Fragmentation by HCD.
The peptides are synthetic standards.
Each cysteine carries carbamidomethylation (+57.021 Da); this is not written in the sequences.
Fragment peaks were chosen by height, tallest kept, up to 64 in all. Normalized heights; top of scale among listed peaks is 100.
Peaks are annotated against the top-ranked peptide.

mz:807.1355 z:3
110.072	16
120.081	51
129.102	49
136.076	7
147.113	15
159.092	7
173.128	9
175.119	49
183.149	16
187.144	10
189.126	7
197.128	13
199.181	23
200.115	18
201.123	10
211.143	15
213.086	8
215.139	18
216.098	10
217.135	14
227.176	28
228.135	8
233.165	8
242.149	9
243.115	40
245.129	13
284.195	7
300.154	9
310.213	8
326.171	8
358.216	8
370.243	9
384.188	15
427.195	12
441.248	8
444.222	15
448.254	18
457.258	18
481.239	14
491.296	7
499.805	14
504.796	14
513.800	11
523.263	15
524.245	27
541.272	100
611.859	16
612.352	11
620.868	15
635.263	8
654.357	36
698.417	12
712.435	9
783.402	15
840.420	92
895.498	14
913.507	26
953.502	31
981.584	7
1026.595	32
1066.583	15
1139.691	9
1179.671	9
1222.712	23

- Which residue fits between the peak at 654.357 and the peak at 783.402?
  A gap of 129.045 fits glutamate (E), residue mass 129.043.

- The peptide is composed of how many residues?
  Residue count: 22.

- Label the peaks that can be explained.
  175.119: y1 +R, 444.222: y4 +PGD, 541.272: y5 +P, 654.357: y6 +L, 783.402: y7 +E, 840.420: y8 +G, 953.502: y9 +L, 1066.583: y10 +L, 1179.671: y11 +L, 370.243: b3 +KQI, 698.417: b6 +SQL, 913.507: b8 +NT, 457.258: b8++, 1026.595: b9 +L, 513.800: b9++, 1139.691: b10 +I, 620.868: b11++ +T, 427.195: y4-NH3, 523.263: y5-H2O, 524.245: y5-NH3, 120.081: b2-H2O++, 895.498: b8-H2O, 448.254: b8-H2O++, 504.796: b9-H2O++, 1222.712: b11-H2O, 611.859: b11-H2O++, 612.352: b11-NH3++, 173.128: int(IS-CO), 183.149: int(LP-CO), 187.144: int(TL-CO), 197.128: int(TL-H2O), 199.181: int(LI-CO), 201.123: int(IS), 211.143: int(LP), 215.139: int(TL), 216.098: int(SQ), 227.176: int(LI), 228.135: int(LN), 242.149: int(QI), 284.195: int(LLG), 300.154: int(LGE)

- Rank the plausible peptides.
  {"KQISQLNTLITLLLGELPPGDR": 0.99}

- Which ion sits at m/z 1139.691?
  You are looking at b10 at m/z 1139.691, which corresponds to the first 10 residues (KQISQLNTLI), charge 1+.

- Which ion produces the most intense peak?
  It is y5 at m/z 541.272: the last 5 residues (PPGDR), charge 1+.